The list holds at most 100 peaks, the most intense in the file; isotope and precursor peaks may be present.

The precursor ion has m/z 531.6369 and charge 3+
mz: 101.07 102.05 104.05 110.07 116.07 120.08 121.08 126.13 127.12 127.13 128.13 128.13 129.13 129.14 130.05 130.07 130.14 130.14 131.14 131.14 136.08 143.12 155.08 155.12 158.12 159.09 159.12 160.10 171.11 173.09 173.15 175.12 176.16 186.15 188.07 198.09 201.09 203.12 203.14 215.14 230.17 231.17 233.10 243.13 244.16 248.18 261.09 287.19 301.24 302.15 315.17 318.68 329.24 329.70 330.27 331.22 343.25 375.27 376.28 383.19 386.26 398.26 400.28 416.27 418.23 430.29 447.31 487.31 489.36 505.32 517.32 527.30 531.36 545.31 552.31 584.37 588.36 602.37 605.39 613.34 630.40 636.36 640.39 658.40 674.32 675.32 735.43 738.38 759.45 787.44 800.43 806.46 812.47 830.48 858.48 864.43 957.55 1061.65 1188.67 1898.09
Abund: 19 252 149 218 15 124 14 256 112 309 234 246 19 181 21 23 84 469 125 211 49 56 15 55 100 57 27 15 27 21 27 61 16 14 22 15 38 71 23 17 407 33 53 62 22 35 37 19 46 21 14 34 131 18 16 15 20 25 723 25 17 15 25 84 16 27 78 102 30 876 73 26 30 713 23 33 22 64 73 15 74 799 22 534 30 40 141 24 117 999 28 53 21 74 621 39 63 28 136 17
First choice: [+229.1629]-VSELEAVMEK[+229.1629]
Conf.: 99%
Matched intensity: 83%; Bonds covered: 9 of 9; Protein match: Epidermal growth factor receptor kinase substrate 8-like protein 1 (EPS8L1, Q8TE68); Location: 700-709; Species: Homo sapiens; Observed mass: 1591.889 Da
Assigned peaks: y1 at 376.28, y2 at 505.32, y3 at 636.36, y3++ at 318.68, y4 at 735.43, y5 at 806.46, b1 at 329.24, b2 at 416.27, b3 at 545.31, b4 at 658.40, b5 at 787.44, b6 at 858.48, b7 at 957.55, y2-H2O at 487.31, y2-H2O++ at 244.16, b2-H2O at 398.26, b3-H2O at 527.30, b4-H2O at 640.39, a1 at 301.24, a3 at 517.32, a4 at 630.40, a5 at 759.45, a6 at 830.48, AV-CO internal at 143.12, AV internal at 171.11, EA-CO internal at 173.09, EA internal at 201.09, EL-CO internal at 215.14, ME-CO internal at 233.10, EL internal at 243.13, ME internal at 261.09, imm E at 102.05, imm M at 104.05, intact tag at 230.17, reporter ion at 126.13, reporter ion at 127.12, reporter ion at 127.13, reporter ion at 128.13, reporter ion at 128.13, reporter ion at 129.13, reporter ion at 129.14, reporter ion at 130.14, reporter ion at 130.14, reporter ion at 131.14, reporter ion at 131.14, intact tag M+1 at 231.17

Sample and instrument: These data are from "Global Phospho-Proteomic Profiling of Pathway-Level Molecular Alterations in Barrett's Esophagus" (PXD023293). The analysed material came from Homo sapiens. Sample details: material: esophageal biopsy; multiplexed: Barrett's esophagus, paired adjacent normal and non-Barrett's control biopsies. Proteins were digested with trypsin. Measured on Q Exactive HF-X. Fragments with a clear isotope pattern were recalculated as singly charged ions.